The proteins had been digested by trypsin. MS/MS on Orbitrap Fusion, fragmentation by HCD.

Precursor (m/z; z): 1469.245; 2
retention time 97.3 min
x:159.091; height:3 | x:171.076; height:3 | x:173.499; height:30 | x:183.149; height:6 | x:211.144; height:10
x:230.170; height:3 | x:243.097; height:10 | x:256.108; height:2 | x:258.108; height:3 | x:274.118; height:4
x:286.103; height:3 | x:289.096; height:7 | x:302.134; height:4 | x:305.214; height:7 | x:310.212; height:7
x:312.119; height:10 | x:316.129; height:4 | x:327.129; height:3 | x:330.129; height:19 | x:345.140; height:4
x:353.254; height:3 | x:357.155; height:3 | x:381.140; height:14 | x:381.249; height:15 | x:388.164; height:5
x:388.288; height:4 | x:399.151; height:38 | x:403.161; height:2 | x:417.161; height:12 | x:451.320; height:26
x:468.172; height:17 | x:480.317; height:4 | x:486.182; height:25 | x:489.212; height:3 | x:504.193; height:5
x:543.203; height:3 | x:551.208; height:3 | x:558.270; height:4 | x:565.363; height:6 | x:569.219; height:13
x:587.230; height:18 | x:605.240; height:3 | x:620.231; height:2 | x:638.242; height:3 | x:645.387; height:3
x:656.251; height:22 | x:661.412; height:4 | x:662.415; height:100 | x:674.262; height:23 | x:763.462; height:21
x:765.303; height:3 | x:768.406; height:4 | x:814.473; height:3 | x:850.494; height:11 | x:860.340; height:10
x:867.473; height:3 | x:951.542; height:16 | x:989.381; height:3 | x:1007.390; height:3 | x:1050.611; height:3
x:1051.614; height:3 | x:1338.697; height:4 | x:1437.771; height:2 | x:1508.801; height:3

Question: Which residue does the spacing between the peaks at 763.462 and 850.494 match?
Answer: Here the gap is 87.032, a match for serine (S) with its residue mass of 87.032.

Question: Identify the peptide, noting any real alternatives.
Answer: [Acetyl]-AESSSTSWELPLVAVC[Carbamidomethyl]QVTSTPNK[TMTpro]
P(correct): 0.99

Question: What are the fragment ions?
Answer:
ion	m/z
imm. W	159.091
LP-CO internal	183.149
LP internal	211.144
b2	243.097
SW-H2O internal	256.108
SW internal	274.118
C[Carbamidomethyl]Q internal	289.096
a3	302.134
tag ion	305.214
PLV internal	310.212
b3-H2O	312.119
WE internal	316.129
b3	330.129
PLVA internal	381.249
VC[Carbamidomethyl]Q internal	388.164
b4-H2O	399.151
SWE internal	403.161
b4	417.161
y1	451.320
PLVAV internal	480.317
b5-H2O	486.182
C[Carbamidomethyl]QVT internal	489.212
b5	504.193
y2	565.363
b6-H2O	587.230
b6	605.240
y3-NH3	645.387
y3	662.415
b7-H2O	674.262
y4	763.462
y5	850.494
b8-H2O	860.340
y6	951.542
b9-H2O	989.381
b9	1007.390
y7	1050.611
y7 isotope	1051.614
y9	1338.697
y10	1437.771
y11	1508.801

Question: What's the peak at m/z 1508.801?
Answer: m/z 1508.801 is identified as y11, representing the last 11 residues (AVCQVTSTPNK), charge 1+.

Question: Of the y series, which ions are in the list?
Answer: y1, y2, y3, y4, y5, y6, y7, y9, y10 and y11.

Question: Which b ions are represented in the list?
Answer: b2, b3, b4, b5, b6 and b9.

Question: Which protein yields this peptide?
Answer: Deaminated glutathione amidase (Nit1, Q7TQ94), residues 38 to 61.